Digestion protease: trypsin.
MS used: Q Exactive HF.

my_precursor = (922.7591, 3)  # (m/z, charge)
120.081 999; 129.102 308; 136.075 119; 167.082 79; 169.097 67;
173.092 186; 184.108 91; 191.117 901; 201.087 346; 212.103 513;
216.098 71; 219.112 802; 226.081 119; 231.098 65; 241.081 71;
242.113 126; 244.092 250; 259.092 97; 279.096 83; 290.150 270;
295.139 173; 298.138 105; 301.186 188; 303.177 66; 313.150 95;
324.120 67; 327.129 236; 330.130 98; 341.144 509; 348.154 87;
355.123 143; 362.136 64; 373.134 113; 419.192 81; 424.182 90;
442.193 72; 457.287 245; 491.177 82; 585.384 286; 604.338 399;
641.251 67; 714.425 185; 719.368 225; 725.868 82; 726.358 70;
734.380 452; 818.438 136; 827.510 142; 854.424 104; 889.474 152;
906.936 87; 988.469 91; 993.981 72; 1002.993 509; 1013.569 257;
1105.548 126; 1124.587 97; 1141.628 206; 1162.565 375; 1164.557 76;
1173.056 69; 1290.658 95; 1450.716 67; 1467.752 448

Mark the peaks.
301.186 = y3 +PGK, 457.287 = y4 +R, 585.384 = y5 +K, 714.425 = y6 +E, 827.510 = y7 +I, 1013.569 = y9 +GE, 1141.628 = y10 +Q, 1467.752 = y13 +PND, 734.380 = y13++, 906.936 = y16++ +DTE, 988.469 = y17++ +Y, 219.112 = b2 +AF, 290.150 = b3 +A, 419.192 = b4 +E, 129.102 = y1-H2O, 1450.716 = y13-NH3, 725.868 = y13-NH3++, 191.117 = a2, 173.092 = AE-CO internal, 184.108 = PN-CO internal, 201.087 = AE internal, 212.103 = PN internal, 216.098 = EN-CO internal, 226.081 = EN-H2O internal, 231.098 = TE internal, 241.081 = EE-H2O internal, 244.092 = EN internal, 259.092 = EE internal, 279.096 = YD internal, 327.129 = PND internal, 330.130 = AEE internal, 341.144 = EPN internal, 348.154 = FAE internal, 355.123 = EEN-H2O internal, 373.134 = EEN internal, 442.193 = TEPN internal, 641.251 = PNDQGE internal, 120.081 = imm(F), 136.075 = imm(Y)

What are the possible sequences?
AFAEENEYDTEPNDQGEIEKRPGK (near certain, 99%)

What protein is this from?
quinol--cytochrome-c reductase (Aud_010802, A0A8E0V248, Aspergillus udagawae), residues 137 to 160; number of other genes with the same peptide: 3.

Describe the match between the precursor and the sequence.
Against the calculated m/z of 922.7545, the error is +5.0 ppm.